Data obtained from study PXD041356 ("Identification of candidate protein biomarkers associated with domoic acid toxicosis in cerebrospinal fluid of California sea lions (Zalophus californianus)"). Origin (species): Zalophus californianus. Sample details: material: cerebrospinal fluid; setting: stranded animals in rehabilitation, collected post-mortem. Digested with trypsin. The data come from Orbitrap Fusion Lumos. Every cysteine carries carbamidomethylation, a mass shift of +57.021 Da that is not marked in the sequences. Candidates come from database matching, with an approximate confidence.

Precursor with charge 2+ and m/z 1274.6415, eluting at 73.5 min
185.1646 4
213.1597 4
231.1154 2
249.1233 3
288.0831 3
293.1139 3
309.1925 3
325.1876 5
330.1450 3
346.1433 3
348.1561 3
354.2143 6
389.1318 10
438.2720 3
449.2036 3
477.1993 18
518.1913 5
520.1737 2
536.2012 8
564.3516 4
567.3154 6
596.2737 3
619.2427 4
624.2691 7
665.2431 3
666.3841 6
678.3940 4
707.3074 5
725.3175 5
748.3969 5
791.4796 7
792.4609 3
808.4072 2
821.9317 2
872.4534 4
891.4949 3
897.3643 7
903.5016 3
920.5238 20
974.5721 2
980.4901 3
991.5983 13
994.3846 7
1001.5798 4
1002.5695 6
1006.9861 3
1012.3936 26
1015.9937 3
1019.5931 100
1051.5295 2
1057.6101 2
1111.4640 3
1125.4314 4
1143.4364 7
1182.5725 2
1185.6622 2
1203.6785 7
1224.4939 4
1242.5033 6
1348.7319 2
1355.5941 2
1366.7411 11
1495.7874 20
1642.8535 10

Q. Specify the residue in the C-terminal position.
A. Glycine, G.

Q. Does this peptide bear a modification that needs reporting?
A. Negative.

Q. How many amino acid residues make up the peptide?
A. Peptide length = 24 residues.

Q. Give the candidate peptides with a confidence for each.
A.
1. KGPAPLNLEVPSYEFTGDDMVIVG | firm

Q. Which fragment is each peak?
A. int(VI-CO) = 185.1646; int(VI) = 213.1597; int(MV) = 231.1154; int(FT) = 249.1233; int(GDD) = 288.0831; int(YE) = 293.1139; int(PLN) = 325.1876; int(PSY-H2O) = 330.1450; int(DMV) = 346.1433; int(PSY) = 348.1561; b4 = 354.2143; int(TGDD) = 389.1318; int(PLNL) = 438.2720; int(PSYE) = 477.1993; b6 = 564.3516; int(PLNLE) = 567.3154; int(PSYEF) = 624.2691; int(PLNLEV) = 666.3841; b7 = 678.3940; int(PSYEFT) = 725.3175; b14++ = 748.3969; b8 = 791.4796; b15++ = 821.9317; b16++ = 872.4534; b9-NH3 = 903.5016; b9 = 920.5238; a10 = 991.5983; b10-H2O = 1001.5798; b10-NH3 = 1002.5695; b19-H2O++ = 1006.9861; b19++ = 1015.9937; b10 = 1019.5931; b12-H2O = 1185.6622; b12 = 1203.6785; b13-H2O = 1348.7319; b13 = 1366.7411; b14 = 1495.7874; b15 = 1642.8535
Probably co-isolated: LCYVALDFEQEMATAASSSSLEK (2+, m/z 1275.59): y8 = 808.4072; y10 = 980.4901; y11 = 1051.5295; y12 = 1182.5725